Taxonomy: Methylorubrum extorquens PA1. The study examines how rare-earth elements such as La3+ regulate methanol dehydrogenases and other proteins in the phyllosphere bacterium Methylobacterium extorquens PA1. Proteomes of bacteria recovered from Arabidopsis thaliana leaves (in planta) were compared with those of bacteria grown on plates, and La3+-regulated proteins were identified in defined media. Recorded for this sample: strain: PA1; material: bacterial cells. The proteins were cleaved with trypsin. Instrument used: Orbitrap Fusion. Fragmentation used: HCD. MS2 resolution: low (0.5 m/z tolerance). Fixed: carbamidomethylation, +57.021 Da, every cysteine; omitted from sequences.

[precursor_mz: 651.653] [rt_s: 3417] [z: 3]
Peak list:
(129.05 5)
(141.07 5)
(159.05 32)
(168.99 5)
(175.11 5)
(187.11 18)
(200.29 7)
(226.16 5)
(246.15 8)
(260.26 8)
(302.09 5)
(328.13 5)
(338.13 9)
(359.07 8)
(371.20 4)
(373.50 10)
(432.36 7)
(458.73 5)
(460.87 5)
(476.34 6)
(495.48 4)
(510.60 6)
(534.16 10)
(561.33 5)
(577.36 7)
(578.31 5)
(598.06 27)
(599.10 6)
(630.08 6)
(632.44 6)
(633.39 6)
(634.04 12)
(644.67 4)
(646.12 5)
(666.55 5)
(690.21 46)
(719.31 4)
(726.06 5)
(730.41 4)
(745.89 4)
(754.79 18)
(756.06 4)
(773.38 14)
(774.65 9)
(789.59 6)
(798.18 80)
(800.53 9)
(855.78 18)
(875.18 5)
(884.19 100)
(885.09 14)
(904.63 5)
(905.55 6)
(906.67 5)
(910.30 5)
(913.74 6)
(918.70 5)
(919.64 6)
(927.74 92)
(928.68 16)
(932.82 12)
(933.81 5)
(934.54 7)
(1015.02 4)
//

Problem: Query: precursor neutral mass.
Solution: M = (m/z − 1.00728) × 3 = 1951.937 Da.

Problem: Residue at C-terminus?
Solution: Residue: arginine (R).

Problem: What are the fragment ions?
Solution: y1+ at 175.11, y7+ at 910.30, y8++ at 534.16, y9++ at 598.06, y10++ at 633.39, y11++ at 690.21, y12++ at 754.79, y13++ at 798.18, y14++ at 855.78, y15++ at 884.19, y16++ at 927.74, b2+ at 187.11, b4+ at 359.07, b3-H2O+ at 226.16, a2+ at 159.05, b14-NH3++ or b14-H2O++ at 773.38

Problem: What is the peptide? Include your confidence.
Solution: VSGDSELAQRFPQFSER - 0.99

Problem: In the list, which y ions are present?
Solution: y1, y7, y8, y9, y10, y11, y12, y13, y14, y15 and y16.